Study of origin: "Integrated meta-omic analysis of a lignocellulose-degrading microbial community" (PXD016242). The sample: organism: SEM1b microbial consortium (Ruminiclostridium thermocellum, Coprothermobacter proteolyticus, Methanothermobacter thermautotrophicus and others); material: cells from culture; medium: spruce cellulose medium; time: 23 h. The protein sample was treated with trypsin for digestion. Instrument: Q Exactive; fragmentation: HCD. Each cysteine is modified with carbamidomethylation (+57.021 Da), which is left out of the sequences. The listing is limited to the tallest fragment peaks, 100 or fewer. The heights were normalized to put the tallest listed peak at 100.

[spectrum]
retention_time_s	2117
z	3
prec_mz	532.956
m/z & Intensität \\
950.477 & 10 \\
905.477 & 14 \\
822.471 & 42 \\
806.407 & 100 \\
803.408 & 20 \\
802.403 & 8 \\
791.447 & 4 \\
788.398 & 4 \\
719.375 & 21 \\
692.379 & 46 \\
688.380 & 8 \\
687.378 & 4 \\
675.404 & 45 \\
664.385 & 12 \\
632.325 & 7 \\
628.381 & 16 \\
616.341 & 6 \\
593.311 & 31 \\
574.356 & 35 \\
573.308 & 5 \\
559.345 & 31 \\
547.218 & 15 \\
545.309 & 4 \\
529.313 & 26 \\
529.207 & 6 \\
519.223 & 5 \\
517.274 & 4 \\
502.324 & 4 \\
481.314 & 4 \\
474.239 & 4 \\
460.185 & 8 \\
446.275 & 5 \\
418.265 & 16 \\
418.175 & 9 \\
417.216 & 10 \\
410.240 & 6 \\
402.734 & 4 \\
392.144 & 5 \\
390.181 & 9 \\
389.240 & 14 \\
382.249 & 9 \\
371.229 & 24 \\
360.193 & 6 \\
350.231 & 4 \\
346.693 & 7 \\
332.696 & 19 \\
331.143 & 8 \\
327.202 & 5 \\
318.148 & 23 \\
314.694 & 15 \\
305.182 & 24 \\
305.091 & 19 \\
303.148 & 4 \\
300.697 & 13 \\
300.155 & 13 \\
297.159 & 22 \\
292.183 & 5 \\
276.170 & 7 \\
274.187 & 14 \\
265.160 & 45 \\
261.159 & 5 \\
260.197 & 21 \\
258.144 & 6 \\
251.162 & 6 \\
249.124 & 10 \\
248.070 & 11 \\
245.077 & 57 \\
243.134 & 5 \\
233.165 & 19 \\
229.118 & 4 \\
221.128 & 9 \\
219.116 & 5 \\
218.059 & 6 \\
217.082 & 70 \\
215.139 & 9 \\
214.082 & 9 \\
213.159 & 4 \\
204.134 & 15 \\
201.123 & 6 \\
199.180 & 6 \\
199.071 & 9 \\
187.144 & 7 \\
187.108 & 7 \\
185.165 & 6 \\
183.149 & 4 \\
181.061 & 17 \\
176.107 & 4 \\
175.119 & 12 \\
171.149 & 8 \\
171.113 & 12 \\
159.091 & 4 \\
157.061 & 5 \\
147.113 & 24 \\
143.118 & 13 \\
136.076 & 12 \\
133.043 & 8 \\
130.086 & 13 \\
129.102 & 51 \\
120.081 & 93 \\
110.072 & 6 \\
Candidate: FKGLM[Oxidation]VVSCGIEIK
Match probability: 0.99
Mods: oxidation on M5 | Theoretical neutral mass: 1595.8415 Da | Matched intensity: 46% | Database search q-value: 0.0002 | Protein: Peptidase M16 domain protein (Cthe_0986, A3DE39) | Location: 319-332 | Residues the ladder does not order: F1-K2, G3-L4
Peak labels:
* 806.41 = y7
* 120.08 = imm(F)
* 129.10 = y1-H2O
* 692.38 = b6
* 593.31 = b5
* 559.35 = y5
* 529.31 = b5-CH4SO
* 147.11 = y1
* 371.23 = y3-H2O
* 318.15 = internal GLM[Oxidation]
* 297.16 = b5^2+
* 260.20 = y2
* 719.38 = y6
* 305.09 = internal SCG
* 628.38 = b6-CH4SO
* 389.24 = y3
* 905.48 = y8
* 300.16 = internal GIE
* 130.09 = y1-NH3
* 664.39 = a6
* 417.22 = internal GLM[Oxidation]V
* 418.18 = internal SCGI
* 460.19 = internal CGIE
* 133.04 = imm(C(cam))
* 331.14 = internal CGI
* 276.17 = b2
* 346.69 = b6^2+
* 360.19 = y6^2+
* 446.28 = b4
* 788.40 = y7-H2O
* 502.32 = y4
* 791.45 = b7